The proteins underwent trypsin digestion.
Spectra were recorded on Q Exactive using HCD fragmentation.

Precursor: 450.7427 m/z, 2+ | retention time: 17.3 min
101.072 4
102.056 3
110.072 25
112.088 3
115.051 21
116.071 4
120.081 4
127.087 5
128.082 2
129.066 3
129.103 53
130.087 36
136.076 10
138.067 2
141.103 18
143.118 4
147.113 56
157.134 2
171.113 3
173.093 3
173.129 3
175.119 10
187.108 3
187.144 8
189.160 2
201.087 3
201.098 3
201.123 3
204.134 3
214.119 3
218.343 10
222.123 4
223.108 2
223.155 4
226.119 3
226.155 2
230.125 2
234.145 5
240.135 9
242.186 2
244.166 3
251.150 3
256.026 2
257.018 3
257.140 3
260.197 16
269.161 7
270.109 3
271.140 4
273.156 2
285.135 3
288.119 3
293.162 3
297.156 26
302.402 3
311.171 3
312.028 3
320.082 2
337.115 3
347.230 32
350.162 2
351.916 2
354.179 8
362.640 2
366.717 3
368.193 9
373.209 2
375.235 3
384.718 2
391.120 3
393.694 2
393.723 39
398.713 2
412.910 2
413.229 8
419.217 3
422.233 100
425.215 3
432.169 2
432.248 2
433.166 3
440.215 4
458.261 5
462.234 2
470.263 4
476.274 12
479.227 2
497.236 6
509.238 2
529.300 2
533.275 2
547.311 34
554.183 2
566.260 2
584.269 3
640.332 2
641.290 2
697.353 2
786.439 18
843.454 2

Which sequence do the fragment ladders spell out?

A precursor at m/z 450.7427 with charge 2+ means a neutral mass of 899.471 Da.

Reading the y ions from the C-terminus, with water plus a proton (19.018) as the start:
y1 147.113: +128.095 = K
y2 260.197: +113.084 = L/I
y3 347.230: +87.033 = S
y4 476.274: +129.044 = E
y5 547.311: +71.037 = A
Beyond the last y ion, up to the whole peptide (MH+): 353.17 = an unread stretch

Series: b; read from: N-terminus; start: a proton (1.007):
b ion 354.179: +353.172 = an unread stretch
b ion 425.215: +71.036 = A
b ion 641.290: +216.075 = a gap, perhaps D + T, or E + S
Delta mass, final b ion to full peptide (MH+ minus water): 241.18 = a gap, perhaps K + L/I

Sequence with mass gaps: (353.172 Da)AESLK. Any L could be I.

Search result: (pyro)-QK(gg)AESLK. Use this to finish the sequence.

353.172 Da is (pyro)-QK(gg), whose residues add up to 353.170.
Calculated mass 899.471 Da; observed 899.471 Da.

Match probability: 99%
Fragment assignments:
147.113  y1+
260.197  y2+
347.230  y3+
476.274  y4+
547.311  y5+
354.179  b2+
425.215  b3+
641.290  b5+
129.103  y1-H2O+
130.087  y1-NH3+
242.186  y2-H2O+
458.261  y4-H2O+
230.125  y4-NH3++
529.300  y5-H2O+
270.109  internal AES-H2O
288.119  internal AES
101.072  imm Q
102.056  imm E